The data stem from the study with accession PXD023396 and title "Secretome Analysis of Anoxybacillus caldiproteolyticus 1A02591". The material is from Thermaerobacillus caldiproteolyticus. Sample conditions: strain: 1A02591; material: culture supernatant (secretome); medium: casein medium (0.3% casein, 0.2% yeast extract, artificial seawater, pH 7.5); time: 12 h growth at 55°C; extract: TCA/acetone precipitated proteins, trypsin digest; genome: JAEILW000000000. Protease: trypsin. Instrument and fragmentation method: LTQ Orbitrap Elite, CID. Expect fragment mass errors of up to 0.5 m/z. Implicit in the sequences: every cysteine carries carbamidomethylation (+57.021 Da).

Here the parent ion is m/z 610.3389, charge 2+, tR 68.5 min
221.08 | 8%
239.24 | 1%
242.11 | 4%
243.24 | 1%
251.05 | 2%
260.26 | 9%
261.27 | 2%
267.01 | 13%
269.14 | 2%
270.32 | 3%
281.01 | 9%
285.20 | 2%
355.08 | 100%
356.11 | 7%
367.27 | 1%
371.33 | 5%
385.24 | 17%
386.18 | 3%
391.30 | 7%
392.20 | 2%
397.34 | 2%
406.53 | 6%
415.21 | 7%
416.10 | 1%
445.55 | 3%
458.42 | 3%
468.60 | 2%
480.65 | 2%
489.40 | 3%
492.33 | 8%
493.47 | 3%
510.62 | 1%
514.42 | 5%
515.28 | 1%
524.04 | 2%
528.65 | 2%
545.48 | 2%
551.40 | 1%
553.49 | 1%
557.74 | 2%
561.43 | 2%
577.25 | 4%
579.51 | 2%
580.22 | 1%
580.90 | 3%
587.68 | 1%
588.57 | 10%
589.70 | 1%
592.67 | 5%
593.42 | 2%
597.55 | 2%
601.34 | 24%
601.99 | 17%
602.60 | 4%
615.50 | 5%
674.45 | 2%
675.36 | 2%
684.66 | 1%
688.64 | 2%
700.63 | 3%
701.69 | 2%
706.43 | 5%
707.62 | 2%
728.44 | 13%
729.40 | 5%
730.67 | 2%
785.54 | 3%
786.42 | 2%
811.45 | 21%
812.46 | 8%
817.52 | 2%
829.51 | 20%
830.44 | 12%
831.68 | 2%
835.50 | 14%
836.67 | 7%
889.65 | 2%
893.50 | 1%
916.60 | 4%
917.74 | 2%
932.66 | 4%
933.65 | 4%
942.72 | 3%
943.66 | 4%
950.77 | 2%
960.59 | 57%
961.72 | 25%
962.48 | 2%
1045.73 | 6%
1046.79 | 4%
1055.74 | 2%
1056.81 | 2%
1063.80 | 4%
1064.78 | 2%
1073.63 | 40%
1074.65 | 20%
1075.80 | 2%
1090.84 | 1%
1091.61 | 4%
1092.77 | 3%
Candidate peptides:
* RLDETLTMLK (99%)
Formula: C52H94N14O17S | Intensity explained: 49% | Cleavages seen: 8 of 9 | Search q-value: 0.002 | Neutral mass: 1218.663 Da | Stretches of unproven order: R1-L2
Identified fragments:
y2	260.26
b2	270.32
b3	385.24
b3 iso1	386.18
y3	391.30
y3 iso1	392.20
y4	492.33
y4 iso1	493.47
b4	514.42
b4 iso1	515.28
precursor-H2O 2+	601.34
b5	615.50
y6	706.43
y6 iso1	707.62
b6	728.44
b6 iso1	729.40
b7-H2O	811.45
y7-H2O	817.52
b7	829.51
b7 iso1	830.44
y7	835.50
y7 iso1	836.67
b8	960.59
b8 iso1	961.72
b9	1073.63
b9 iso1	1074.65